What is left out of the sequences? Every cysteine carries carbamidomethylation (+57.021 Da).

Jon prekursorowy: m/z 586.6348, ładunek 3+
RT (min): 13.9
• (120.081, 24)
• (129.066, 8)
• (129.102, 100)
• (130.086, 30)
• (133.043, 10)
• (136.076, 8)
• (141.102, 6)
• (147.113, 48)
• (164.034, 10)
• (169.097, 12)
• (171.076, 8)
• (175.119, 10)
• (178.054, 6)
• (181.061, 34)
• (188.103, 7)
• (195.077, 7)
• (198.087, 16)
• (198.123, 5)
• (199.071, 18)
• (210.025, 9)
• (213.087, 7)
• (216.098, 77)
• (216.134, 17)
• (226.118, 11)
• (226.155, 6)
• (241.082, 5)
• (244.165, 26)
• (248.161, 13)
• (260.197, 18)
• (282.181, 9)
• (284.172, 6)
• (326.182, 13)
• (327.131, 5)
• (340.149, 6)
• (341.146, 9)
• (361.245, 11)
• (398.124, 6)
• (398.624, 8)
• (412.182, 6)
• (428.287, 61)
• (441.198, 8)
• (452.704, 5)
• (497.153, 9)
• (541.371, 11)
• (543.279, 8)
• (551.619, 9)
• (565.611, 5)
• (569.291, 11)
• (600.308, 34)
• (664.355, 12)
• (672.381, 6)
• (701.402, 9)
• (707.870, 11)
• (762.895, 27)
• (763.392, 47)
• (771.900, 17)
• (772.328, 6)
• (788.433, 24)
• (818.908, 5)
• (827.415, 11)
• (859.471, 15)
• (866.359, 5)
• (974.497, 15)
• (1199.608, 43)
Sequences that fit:
  SQQSKPQDASCLPALK (prob. 0.99)
Chemical formula: C73H124N22O26S
Intensity explained: 71%
Bonds covered: 12 of 15
Protein match: Presequence protease, mitochondrial (PITRM1, Q5JRX3)
Position in protein: 546-561
Measured neutral mass: 1756.883 Da
Residues the ladder does not order: S1-Q2, P6-Q7, P13-A14
Assigned peaks: y1-H2O at 129.10 | b2 at 216.10 | y4 at 428.29 | y1 at 147.11 | y14-NH3^2 at 763.39 | y11 at 1199.61 | y11^2 at 600.31 | y1-NH3 at 130.09 | y14-H2O^2 at 762.90 | y7 at 788.43 | b2-NH3 at 199.07 | y2 at 260.20 | y14^2 at 771.90 | SK internal at 216.13 | b2-H2O at 198.09 | y9 at 974.50 | y8 at 859.47 | y12^2 at 664.36 | PA internal at 169.10 | y13^2 at 707.87 | PQ internal at 226.12 | y5 at 541.37 | y15-NH3^2 at 827.42 | immonium C(cam) at 133.04 | y6 at 701.40 | LPA internal at 282.18 | PQD internal at 341.15 | a2 at 188.10 | PA-CO internal at 141.10 | PQDA internal at 412.18 | KP internal at 226.16 | b3-NH3 at 327.13 | PQ-CO internal at 198.12

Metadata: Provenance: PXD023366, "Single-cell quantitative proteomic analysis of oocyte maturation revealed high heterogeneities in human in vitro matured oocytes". The sample was sourced from Homo sapiens. Experimental condition: material: oocyte (single cell); time: metaphase II; treatment: in vivo maturation. Digested with trypsin. Tandem mass spectra were obtained on Q Exactive HF by means of HCD fragmentation.